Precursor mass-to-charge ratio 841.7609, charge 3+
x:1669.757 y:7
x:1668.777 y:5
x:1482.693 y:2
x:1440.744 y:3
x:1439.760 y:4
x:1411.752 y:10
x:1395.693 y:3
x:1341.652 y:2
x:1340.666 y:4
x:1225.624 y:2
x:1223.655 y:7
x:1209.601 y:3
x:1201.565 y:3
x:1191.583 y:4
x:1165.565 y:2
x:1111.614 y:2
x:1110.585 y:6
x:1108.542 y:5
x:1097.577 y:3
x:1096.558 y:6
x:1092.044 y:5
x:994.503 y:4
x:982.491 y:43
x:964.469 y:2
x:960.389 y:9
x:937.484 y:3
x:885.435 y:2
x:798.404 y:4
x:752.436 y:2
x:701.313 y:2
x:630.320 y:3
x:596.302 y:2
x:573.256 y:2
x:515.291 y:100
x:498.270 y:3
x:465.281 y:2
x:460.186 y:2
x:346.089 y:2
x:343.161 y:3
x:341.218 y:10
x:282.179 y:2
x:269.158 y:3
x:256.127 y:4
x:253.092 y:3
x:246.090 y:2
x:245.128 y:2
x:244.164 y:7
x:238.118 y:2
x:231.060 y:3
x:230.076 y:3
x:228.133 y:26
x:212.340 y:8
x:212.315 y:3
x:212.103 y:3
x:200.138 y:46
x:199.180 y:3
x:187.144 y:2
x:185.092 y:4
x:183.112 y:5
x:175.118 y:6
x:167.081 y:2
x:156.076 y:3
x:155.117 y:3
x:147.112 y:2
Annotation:
167.081	internal PS-H2O
175.118	y(1)
185.092	internal PS
200.138	a(2)
228.133	b(2)
238.118	internal PSA-H2O
256.127	internal PSA
341.218	b(3)
343.161	internal PSAS
498.270	y(5)-NH3
515.291	y(5)
630.320	y(6)
798.404	y(8)
885.435	y(9)
964.469	y(19)++
982.491	y(10)
1092.044	y(22)++
1110.585	y(11)
1223.655	y(12)
Peptide call: NILPSASTEQSGDLKPSPADPGSVR
Match confidence: 90%
Modified residues: none; Formula: C106H175N31O40; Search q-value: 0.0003; Protein: Zinc finger homeobox protein 3 (ZFHX3, Q15911); Protein positions: 1331-1355; Taxon: Homo sapiens; Residues whose order the peaks leave open: N1-I2, P4-A6, S7-D13, P18-A19, P21-V24

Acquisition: Derived from Homo sapiens. Sample conditions: material: cells; extract: streptavidin pull-down of biotinylated proteins. Protein digestion was performed with trypsin. Instrument used: Q Exactive HF. Fragments with a clear isotope pattern were recalculated as singly charged ions.